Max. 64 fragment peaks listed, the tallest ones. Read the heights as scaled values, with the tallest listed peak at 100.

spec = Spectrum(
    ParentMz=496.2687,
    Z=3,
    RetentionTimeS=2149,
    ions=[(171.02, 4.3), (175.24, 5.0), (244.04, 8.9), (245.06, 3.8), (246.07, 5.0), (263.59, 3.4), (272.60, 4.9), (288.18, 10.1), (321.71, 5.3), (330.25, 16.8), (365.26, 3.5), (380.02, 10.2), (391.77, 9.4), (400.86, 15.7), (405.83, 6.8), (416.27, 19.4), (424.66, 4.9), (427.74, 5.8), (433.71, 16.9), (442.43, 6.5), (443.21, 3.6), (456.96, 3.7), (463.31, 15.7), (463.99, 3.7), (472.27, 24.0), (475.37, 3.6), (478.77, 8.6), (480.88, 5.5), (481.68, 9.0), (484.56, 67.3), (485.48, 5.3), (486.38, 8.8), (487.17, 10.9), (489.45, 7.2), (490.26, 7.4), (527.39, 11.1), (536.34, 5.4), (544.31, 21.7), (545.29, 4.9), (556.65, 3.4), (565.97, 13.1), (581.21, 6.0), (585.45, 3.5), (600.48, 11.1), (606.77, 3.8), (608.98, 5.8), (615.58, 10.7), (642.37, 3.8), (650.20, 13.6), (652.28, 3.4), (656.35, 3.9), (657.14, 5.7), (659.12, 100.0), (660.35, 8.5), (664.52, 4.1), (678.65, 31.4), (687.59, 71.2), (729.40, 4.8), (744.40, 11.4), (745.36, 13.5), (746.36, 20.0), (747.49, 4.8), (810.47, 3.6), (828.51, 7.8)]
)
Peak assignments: 175.24 y1; 288.18 y2; 416.27 y3; 544.31 y4; 330.25 y5^2+; 380.02 y6^2+; 565.97 y9^2+; 615.58 y10^2+; 687.59 y12^2+; 171.02 b2; 729.40 b7; 365.26 b7^2+; 828.51 b8; 472.27 b9^2+; 536.34 b10^2+; 600.48 b11^2+; 463.31 b9-18^2+; 527.39 b10-18^2+ or y4-17; 659.12 y11^2+ or y5; 545.29 y4 13C
Plausible peptides:
1. LGSVKEDVDQQLR, 99%
PTMs: none
Molecular formula: C62H107N19O23
Monoisotopic mass: 1485.7787 Da
Precursor error: +3.7 ppm
Intensity explained: 49%
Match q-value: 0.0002
Order not fixed by the main ion series: K5-D7

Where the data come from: Sample origin: Acidithiobacillus caldus. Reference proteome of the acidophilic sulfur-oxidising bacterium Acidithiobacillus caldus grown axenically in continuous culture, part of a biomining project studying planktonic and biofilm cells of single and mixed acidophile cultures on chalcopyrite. Acetone-precipitated proteins dissolved in urea/thiourea, reduced with DTT, alkylated with iodoacetamide, digested with LysC then trypsin, desalted on STAGE tips; nano-LC with a 180 min gradient, Orbitrap MS/MS, positive mode, data-dependent acquisition. Recorded for this sample: strain: DSM 8584; genome: GCF_000175575.2; setting: axenic continuous culture, 38 °C; medium: Mackintosh basal salt medium with 5 mM potassium tetrathionate, pH 2.0. Peptides were produced with trypsin as the protease. Instrument = LTQ Orbitrap Elite; fragmentation = CID. Fragment m/z values are accurate only to about 0.5.